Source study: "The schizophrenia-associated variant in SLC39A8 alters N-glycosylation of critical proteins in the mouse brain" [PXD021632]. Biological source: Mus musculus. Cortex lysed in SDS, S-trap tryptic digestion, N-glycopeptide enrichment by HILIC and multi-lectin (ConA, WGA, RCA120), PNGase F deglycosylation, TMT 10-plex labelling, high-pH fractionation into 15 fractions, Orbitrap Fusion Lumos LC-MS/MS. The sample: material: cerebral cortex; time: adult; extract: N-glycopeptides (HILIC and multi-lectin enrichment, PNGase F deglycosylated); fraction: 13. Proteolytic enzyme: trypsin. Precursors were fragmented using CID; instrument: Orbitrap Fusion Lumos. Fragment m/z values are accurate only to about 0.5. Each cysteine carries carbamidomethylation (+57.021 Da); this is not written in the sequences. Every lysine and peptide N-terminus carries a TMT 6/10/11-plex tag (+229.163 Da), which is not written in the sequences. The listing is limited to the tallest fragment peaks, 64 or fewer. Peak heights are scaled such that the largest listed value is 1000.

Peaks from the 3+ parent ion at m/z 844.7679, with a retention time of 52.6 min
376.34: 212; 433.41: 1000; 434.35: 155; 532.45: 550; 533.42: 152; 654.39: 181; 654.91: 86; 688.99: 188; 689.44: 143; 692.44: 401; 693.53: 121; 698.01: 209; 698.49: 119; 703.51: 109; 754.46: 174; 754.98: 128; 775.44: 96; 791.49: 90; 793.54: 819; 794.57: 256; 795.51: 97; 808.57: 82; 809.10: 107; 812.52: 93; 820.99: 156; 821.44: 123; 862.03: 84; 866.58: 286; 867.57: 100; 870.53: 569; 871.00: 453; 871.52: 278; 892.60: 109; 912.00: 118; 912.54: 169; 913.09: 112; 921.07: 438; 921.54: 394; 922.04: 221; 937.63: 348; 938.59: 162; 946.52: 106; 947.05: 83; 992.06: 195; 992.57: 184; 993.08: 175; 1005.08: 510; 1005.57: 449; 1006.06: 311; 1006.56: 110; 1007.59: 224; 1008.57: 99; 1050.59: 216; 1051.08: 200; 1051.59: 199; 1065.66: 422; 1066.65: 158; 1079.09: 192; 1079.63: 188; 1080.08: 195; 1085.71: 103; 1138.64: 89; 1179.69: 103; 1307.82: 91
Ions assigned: y(2) at 433.41; y(5) at 793.54; b(14)^2 at 870.53; y(3) at 532.45; b(15)^2 at 921.07; b(8) at 1065.66; y(4) at 692.44; b(6) at 937.63; b(5) at 866.58; y(5) 13C at 794.57; y(7) at 1007.59; b(17)^2 at 1050.59; y(1) at 376.34; b(11)^2 at 698.01; b(16)-18^2 at 992.06; b(18)^2 at 1079.09; b(11)-18^2 at 688.99; b(10)^2 at 654.39; b(12)-18^2 at 754.46; b(6) 13C at 938.59; b(8) 13C at 1066.65; b(13)^2 at 820.99; y(2) 13C at 434.35; y(3) 13C at 533.42; y(4) 13C at 693.53; b(15)-18^2 at 912.00; b(4) at 703.51; y(6) at 892.60; b(9) at 1179.69; b(5) 13C at 867.57; y(7) 13C at 1008.57; b(10) at 1307.82; y(8) at 1138.64
Match: VINFYAGANQSMN[Deamidated]VTCVGK
Est. probability: 95%
Calculated mass: 2531.2918 Da | Precursor error: -3.9 ppm | Matched intensity: 60% | Observed mass: 2531.282 Da | Order not fixed by the main ion series: V1-F4, G7-A8